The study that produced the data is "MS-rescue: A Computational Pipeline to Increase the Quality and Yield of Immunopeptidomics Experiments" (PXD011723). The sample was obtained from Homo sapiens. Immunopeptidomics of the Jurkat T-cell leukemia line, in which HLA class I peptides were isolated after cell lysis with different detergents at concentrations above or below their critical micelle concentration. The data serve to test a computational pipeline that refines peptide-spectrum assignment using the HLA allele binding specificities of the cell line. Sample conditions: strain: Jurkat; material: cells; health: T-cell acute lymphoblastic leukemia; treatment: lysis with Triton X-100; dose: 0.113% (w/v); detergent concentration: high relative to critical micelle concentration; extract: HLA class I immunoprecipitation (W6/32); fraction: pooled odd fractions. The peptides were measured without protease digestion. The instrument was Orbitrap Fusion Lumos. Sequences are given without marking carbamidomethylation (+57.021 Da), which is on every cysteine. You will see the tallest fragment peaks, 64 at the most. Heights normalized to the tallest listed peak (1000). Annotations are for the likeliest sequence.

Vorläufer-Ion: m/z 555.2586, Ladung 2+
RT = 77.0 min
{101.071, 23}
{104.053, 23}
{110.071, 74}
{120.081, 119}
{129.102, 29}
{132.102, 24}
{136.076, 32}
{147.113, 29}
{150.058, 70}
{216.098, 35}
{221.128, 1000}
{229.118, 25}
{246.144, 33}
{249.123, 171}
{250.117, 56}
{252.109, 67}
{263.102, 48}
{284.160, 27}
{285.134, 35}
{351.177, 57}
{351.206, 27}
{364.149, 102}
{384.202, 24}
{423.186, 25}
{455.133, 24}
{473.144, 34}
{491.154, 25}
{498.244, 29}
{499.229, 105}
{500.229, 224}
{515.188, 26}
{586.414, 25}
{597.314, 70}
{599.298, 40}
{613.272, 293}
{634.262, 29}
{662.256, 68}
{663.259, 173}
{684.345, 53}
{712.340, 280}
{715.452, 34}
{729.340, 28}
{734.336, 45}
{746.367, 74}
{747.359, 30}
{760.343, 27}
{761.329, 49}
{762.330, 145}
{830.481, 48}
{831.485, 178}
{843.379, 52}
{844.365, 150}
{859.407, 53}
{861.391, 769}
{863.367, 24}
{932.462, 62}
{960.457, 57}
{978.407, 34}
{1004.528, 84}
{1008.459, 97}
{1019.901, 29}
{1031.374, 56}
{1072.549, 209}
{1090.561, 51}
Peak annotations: [(104.05, "M immonium"), (110.07, "H immonium"), (120.08, "F immonium"), (150.06, "y1"), (221.13, "a2"), (249.12, "b2"), (252.11, "int(HN)"), (263.10, "int(FD)"), (351.18, "int(VHN)"), (364.15, "b3"), (384.20, "int(FVH)"), (498.24, "int(FVHN)"), (499.23, "int(DFVH)"), (500.23, "y4"), (599.30, "y5"), (729.34, "b6-H2O"), (746.37, "y6"), (843.38, "b7-H2O"), (844.37, "b7-NH3"), (861.39, "b7"), (932.46, "a8"), (960.46, "b8"), (1008.46, "y8")]
Likeliest peptide: TFDFVHNVM
Estimated confidence: firm
Modified residues: none
Chemical formula: C51H72N12O14S
Calculated monoisotopic mass: 1108.5012 Da
Precursor error: +1.3 ppm
Explained intensity: 57%
Protein: Transcription termination factor 3, mitochondrial (MTERF3, Q96E29)
Species: Homo sapiens